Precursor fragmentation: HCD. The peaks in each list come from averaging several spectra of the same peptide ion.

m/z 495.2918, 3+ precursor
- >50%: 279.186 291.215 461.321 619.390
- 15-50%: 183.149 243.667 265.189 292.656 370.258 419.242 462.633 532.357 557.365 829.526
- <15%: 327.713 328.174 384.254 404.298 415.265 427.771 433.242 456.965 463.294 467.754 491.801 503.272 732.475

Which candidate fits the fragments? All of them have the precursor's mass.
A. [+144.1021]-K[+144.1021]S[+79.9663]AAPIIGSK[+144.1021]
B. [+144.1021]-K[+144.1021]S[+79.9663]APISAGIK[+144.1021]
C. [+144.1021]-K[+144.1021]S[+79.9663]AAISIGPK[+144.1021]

[+144.1021]-K[+144.1021]S[+79.9663]APISAGIK[+144.1021], labeled B. Matched fragment ions of the b and y series: 5 for A, 11 for B and 5 for C.

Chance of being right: 0.99
Peaks accounted for:
| m/z | ion |
|---|---|
| 243.667 | b2-H3PO4++ |
| 279.186 | b3-H3PO4++ |
| 291.215 | y1+ |
| 292.656 | b2++ |
| 327.713 | b4-H3PO4++ |
| 328.174 | b3++ |
| 384.254 | b5-H3PO4++ |
| 404.298 | y2+ |
| 415.265 | y7++ |
| 427.771 | b6-H3PO4++ |
| 433.242 | b5++ |
| 461.321 | y3+ |
| 462.633 | precursor-H3PO4+++ |
| 463.294 | b7-H3PO4++ |
| 467.754 | b6-H2O++ |
| 491.801 | b8-H3PO4++ |
| 503.272 | b7-H2O++ |
| 532.357 | y4+ |
| 557.365 | b3-H3PO4+ |
| 619.390 | y5+ |
| 732.475 | y6+ |
| 829.526 | y7+ |